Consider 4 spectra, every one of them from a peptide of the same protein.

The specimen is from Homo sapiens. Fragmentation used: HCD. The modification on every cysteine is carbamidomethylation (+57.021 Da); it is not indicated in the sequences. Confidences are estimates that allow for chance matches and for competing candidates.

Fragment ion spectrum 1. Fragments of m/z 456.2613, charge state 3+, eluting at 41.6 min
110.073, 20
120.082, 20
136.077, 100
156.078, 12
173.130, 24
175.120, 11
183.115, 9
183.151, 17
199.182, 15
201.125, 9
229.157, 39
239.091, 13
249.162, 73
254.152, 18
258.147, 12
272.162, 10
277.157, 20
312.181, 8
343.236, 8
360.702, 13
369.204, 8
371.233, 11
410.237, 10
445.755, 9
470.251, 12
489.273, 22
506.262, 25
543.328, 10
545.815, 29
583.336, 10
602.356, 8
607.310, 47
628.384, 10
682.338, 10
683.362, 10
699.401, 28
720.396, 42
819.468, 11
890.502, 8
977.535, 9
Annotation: y1 +H at 156.078 | y2 +R at 312.181 | y4 +GH at 506.262 | y5 +T at 607.310 | y6 +L at 720.396 | y6^2+ at 360.702 | y7 +V at 819.468 | y7^2+ at 410.237 | y8 +A at 890.502 | y8^2+ at 445.755 | y9 +S at 977.535 | y9^2+ at 489.273 | y10^2+ +L at 545.815 | y11^2+ +L at 602.356 | b2 +YL at 277.157 | a2 at 249.162 | internal LS-CO at 173.130 | internal LS-H2O at 183.115 | internal LS at 201.125 | internal LSA-H2O at 254.152 | internal SAV at 258.147 | internal LSA at 272.162 | internal LSAV at 371.233 | Imm-H at 110.073 | Imm-Y at 136.077
Best hit: YLLSAVLTGHRH, almost certain, 99%

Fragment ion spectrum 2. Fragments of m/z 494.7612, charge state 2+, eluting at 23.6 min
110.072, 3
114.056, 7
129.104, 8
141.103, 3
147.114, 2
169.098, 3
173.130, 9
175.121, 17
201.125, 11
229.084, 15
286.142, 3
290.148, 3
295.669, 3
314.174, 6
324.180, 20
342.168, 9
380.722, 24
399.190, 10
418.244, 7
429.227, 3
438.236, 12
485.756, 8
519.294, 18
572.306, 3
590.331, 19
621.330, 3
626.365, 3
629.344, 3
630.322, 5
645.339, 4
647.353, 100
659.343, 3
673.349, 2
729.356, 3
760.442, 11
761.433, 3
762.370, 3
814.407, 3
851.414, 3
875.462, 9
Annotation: y1 +R at 175.121 | y2 +D at 290.148 | y3 +K at 418.244 | y4 +T at 519.294 | y5 +A at 590.331 | y5^2+ at 295.669 | y6 +G at 647.353 | y6^2+ at 324.180 | y7 +L at 760.442 | y7^2+ at 380.722 | y8 +D at 875.462 | y8^2+ at 438.236 | b1 +[Acetyl]-A at 114.056 | b2 +D at 229.084 | b3 +L at 342.168 | b4 +G at 399.190 | b8 at 814.407 | y6-H2O at 629.344 | y6-NH3 at 630.322 | y8-H2O^2+ at 429.227 | a3 at 314.174 | prec-H2O^2+ at 485.756 | internal DLG at 286.142
Best hit: [Acetyl]-ADLGATKDR, almost certain, 99%

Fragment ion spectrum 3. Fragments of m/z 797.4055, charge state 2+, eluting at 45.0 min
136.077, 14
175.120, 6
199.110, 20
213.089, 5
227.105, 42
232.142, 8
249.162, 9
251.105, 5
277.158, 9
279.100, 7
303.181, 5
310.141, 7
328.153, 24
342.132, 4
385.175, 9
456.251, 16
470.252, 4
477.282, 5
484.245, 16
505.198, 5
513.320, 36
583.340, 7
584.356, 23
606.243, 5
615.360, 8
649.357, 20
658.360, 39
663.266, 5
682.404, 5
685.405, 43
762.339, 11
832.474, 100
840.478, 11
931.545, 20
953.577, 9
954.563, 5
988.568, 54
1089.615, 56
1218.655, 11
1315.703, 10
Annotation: y1 +R at 175.120 | y2 +G at 232.142 | y3 +A at 303.181 | y5 +PL at 513.320 | y6 +A at 584.356 | y7 +T at 685.405 | y8 +F at 832.474 | y9 +V at 931.545 | y10 +G at 988.568 | y11 +T at 1089.615 | y12 +E at 1218.655 | y13 +P at 1315.703 | y13^2+ at 658.360 | b2 +YD at 279.100 | b4 +PE at 505.198 | b5 +T at 606.243 | b6 +G at 663.266 | b7 +V at 762.339 | y13-H2O^2+ at 649.357 | a2 at 251.105 | internal PE-CO at 199.110 | internal DP at 213.089 | internal PE at 227.105 | internal PET-H2O at 310.141 | internal PET at 328.153 | internal DPE at 342.132 | internal PETG at 385.175 | internal PETGV at 484.245 | Imm-Y at 136.077
Best hit: YDPETGVFTAPLAGR, almost certain, 99%

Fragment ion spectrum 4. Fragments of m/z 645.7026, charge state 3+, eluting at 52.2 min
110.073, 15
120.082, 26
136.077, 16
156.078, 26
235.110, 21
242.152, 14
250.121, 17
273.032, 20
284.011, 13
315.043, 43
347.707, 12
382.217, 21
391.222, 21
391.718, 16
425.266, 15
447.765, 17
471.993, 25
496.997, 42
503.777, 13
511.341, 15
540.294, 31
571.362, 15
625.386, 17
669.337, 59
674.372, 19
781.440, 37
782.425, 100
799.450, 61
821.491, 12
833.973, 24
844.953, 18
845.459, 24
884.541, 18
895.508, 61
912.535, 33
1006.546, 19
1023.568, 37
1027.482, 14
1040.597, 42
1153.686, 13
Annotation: y1 +H at 156.078 | y3 +RL at 425.266 | y4 +D at 540.294 | y5 +E at 669.337 | y6 +L at 782.425 | y6^2+ at 391.718 | y7 +L at 895.508 | y8 +Q at 1023.568 | b5 at 511.341 | b6 +N at 625.386 | b8 +SS at 799.450 | b9 +L at 912.535 | b10 +Q at 1040.597 | b11 +L at 1153.686 | b15^2+ at 833.973 | y8-NH3 at 1006.546 | y8-NH3^2+ at 503.777 | b7-H2O^2+ at 347.707 | b8-H2O at 781.440 | b8-H2O^2+ at 391.222 | b9-H2O^2+ at 447.765 | a9 at 884.541 | internal LQ at 242.152 | Imm-H at 110.073
Best hit: RLGALNSSLQLLEDRLH, almost certain, 99%

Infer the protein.
EMILIN-1 (EMILIN1, Q9Y6C2).

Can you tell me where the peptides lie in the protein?
ADLGATKDR (676-684), RLGALNSSLQLLEDRLH (789-805), YDPETGVFTAPLAGR (900-914), YLLSAVLTGHRH (915-926).

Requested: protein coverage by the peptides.
They cover 5% of the protein, 53 of its 1016 residues.